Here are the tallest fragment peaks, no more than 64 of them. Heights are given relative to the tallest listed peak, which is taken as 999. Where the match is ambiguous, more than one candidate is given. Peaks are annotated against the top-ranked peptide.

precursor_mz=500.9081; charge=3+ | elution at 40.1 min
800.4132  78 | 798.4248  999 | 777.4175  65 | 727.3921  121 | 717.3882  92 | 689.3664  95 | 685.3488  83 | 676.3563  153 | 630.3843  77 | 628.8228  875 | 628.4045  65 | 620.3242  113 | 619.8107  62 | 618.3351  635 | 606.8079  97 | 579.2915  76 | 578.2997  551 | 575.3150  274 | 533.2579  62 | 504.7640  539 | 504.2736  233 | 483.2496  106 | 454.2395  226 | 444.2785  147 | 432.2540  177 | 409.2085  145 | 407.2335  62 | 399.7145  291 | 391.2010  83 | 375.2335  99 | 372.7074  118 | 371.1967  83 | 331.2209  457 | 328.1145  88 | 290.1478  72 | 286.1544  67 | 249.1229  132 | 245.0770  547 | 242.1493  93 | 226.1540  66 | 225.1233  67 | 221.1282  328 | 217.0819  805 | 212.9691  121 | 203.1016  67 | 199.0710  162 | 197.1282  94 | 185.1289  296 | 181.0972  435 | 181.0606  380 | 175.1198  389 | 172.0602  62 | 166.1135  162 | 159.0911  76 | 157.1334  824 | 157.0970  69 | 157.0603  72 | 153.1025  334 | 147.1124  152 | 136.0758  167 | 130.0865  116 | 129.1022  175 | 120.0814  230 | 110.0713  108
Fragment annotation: 175.1198 -> y1 | 331.2209 -> y2 | 166.1135 -> y2^2 | 372.7074 -> y6^2 | 454.2395 -> y7^2 | 504.7640 -> y8^2 | 578.2997 -> y9^2 | 628.8228 -> y10^2 | 245.0770 -> b2 | 727.3921 -> y6-17 | 619.8107 -> y10-18^2 | 328.1145 -> b3-18 | 217.0819 -> a2 | 120.0814 -> Imm-F | 136.0758 -> Imm-Y
Best match: DETFTYAQVDRR
Posterior probability: 99%
Other candidates: n/a
Mods: none; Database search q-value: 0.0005; Protein match: long-chain-fatty-acid--CoA ligase (SLC27A2, F1MQP2); Position in protein: 76-87; Taxon: Bos taurus; Order not shown by the fragments: D1-E2, A7-D10

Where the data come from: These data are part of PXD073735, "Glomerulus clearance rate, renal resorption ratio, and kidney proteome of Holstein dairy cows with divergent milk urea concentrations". In terms of species, the sample is from Bos taurus. Protein cleavage by trypsin. Analysis was carried out on Q Exactive HF.